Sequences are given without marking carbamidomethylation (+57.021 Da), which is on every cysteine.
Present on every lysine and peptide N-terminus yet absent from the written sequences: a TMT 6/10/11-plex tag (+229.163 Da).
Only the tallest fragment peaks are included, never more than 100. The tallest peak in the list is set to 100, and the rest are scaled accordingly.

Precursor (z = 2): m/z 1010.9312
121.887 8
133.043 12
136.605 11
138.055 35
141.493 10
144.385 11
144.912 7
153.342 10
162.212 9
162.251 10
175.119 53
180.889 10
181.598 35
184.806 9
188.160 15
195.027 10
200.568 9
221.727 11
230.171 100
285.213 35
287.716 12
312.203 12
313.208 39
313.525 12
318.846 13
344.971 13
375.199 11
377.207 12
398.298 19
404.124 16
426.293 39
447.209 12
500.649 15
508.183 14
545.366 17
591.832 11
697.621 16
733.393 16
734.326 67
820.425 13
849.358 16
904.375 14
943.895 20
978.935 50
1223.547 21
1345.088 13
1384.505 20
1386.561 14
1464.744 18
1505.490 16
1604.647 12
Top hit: M[Oxidation]LFCSCQDQACAER
Confidence in the match: 0.90
Elemental formula: C77[13C]4H130N23[15N]O28S4; Share of listed intensity explained: 43%; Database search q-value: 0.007; From protein: GDNF family receptor alpha-2 (Gfra2, O35977); Location: 219-232; Protein's organism: Rattus norvegicus; Precursor neutral mass: 2019.848 Da; Order not fixed by the main ion series: L2-F3, C4-Q7, Q9-C11, A12-E13
Marked peaks: 175.119 y1, 375.199 y3, 734.326 y6, 849.358 y7, 1384.505 y11, 377.207 b1, 426.293 b2-CH4SO, 733.393 b4-CH4SO, 820.425 b5-CH4SO, 1223.547 b8-CH4SO, 978.935 prec-CH4SO(2+), 133.043 immonium C(cam), 230.171 whole tag

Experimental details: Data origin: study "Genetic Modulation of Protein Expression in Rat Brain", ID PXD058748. The sample analysed here came from Rattus norvegicus. Sample conditions: material: whole brain. Protease used: trypsin. Fragmentation by HCD; spectra measured on Orbitrap Fusion.